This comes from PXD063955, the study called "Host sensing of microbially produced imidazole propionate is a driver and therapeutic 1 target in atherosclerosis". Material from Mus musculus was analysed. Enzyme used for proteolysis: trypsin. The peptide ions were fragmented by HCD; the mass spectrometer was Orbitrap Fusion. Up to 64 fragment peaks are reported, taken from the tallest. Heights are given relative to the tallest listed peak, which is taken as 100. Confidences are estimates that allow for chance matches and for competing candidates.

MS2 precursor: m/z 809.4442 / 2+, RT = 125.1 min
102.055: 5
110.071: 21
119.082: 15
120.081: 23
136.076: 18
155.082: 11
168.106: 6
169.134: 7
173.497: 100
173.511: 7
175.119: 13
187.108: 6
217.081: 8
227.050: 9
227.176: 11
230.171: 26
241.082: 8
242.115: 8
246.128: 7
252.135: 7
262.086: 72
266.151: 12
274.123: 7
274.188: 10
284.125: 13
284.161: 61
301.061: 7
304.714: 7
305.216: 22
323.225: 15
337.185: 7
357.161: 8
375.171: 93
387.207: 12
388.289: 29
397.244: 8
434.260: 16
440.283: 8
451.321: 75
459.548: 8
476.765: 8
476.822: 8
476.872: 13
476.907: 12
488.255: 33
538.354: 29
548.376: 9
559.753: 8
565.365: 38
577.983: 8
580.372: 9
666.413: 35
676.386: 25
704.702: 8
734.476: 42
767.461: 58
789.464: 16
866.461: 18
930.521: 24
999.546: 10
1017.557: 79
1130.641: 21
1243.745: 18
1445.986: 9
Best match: TC(+57.02)LLISYTTNK(+304.21) (confidence 0.99)
Modifications: carbamidomethylation on C2 and a TMTpro tag on K11
Chemical formula: C65[13C]7H121N15[15N]2O22S
Bond coverage: 9 of 10
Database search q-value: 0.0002
Fragment annotation:
375.171 b3
1017.557 y6
451.321 y1
262.086 b2
767.461 y4
565.365 y2
666.413 y3
488.255 b4
930.521 y5
305.216 tag ion
1130.641 y7
136.076 Y immonium
387.207 internal C(+57.02)LL
227.176 internal LL
999.546 y6-H2O
357.161 b3-H2O
274.123 internal C(+57.02)L
246.128 internal C(+57.02)L-CO